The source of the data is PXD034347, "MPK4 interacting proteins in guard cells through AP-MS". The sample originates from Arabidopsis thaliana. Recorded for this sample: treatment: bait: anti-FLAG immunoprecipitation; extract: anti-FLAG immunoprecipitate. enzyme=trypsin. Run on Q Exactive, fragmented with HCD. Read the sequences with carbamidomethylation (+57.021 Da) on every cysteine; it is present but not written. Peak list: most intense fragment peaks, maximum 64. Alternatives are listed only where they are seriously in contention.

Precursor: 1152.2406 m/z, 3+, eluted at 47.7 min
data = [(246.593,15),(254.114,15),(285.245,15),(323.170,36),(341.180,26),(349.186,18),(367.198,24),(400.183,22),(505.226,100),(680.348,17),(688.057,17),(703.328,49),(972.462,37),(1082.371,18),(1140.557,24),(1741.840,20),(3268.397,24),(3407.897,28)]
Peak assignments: no assignments
Sequence: unassigned